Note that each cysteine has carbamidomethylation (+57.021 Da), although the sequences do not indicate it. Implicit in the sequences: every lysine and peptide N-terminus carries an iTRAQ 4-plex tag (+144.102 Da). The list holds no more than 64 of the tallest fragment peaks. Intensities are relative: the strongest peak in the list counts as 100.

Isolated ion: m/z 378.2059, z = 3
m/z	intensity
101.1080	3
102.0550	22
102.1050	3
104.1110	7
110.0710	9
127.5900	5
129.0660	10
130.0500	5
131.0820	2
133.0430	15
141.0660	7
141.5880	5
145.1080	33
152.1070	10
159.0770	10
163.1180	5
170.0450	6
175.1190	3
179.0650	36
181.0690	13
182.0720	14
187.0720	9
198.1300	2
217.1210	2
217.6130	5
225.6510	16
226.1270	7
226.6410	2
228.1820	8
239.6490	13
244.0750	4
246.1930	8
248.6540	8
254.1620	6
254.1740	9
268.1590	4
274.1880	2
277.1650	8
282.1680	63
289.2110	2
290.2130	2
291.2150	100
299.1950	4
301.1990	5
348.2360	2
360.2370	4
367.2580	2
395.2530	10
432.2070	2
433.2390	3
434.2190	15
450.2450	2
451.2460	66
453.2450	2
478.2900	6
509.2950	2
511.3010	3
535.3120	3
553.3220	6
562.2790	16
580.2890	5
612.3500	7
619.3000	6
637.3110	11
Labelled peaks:
* 291.2150 = y1
* 451.2460 = y2
* 226.1270 = y2(2+)
* 580.2890 = y3
* 637.3110 = y4
* 282.1680 = b1
* 141.5880 = b1(2+)
* 395.2530 = b2
* 198.1300 = b2(2+)
* 248.6540 = b3(2+)
* 553.3220 = b4
* 277.1650 = b4(2+)
* 274.1880 = y1-17
* 433.2390 = y2-18
* 434.2190 = y2-17
* 217.6130 = y2-17(2+)
* 562.2790 = y3-18
* 619.3000 = y4-18
* 478.2900 = b3-18
* 239.6490 = b3-18(2+)
* 535.3120 = b4-18
* 268.1590 = b4-18(2+)
* 254.1740 = a1
* 367.2580 = a2
* 131.0820 = internal-TG-28
* 141.0660 = internal-TG-18
* 159.0770 = internal-TG
* 187.0720 = internal-GE
* 102.0550 = imm. E
* 110.0710 = imm. H
* 133.0430 = imm. C(cam)
* 145.1080 = cleaved tag
Proposed peptide: HLTGECK [high]
Mods: only the fixed ones
Theoretical neutral mass: 1131.5950 Da
Error: +0.8 ppm
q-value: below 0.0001
Species: Mus musculus
Measured neutral mass: 1131.596 Da
Order taken from the database: none

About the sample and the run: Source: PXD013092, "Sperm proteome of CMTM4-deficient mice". The material is from Mus musculus. Recorded for this sample: material: sperm; itraq mix: Cmtm4 knockout and wild type. Proteins were subjected to digestion with trypsin. Instrument | Q Exactive.